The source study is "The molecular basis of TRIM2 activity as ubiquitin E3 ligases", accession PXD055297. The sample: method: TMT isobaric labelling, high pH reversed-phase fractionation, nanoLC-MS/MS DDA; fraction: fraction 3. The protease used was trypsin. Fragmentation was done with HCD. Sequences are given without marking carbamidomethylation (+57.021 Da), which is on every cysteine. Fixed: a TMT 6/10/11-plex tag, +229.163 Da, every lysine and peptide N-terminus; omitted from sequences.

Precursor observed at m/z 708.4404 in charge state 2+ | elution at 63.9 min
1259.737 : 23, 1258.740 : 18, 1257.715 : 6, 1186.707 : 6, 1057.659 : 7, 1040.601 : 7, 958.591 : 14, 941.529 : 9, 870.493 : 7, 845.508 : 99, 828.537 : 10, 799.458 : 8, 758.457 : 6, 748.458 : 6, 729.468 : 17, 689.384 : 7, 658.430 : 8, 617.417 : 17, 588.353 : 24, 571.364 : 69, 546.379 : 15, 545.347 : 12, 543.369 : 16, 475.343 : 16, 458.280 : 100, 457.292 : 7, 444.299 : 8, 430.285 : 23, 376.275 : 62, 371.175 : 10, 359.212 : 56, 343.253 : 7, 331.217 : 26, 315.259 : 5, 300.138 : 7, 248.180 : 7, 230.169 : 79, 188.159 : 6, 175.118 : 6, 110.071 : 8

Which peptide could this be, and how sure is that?
EVIPMAAVK - 99%

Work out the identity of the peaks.
230.17 tag ion
300.14 PMA internal
331.22 a1
359.21 b1
371.18 PMAA internal
376.28 y1
430.29 a2
458.28 b2
475.34 y2
543.37 a3
546.38 y3
571.36 b3
617.42 y4
748.46 y5
799.46 b5
845.51 y6
870.49 b6
941.53 b7
958.59 y7
1040.60 b8
1057.66 y8
Probably co-isolated: TITIAVPDK, 2+, precursor 708.45. Ions: b2 444.30, b3 545.35, y3 588.35, b4 658.43, b5 729.47, y5 758.46, b6 828.54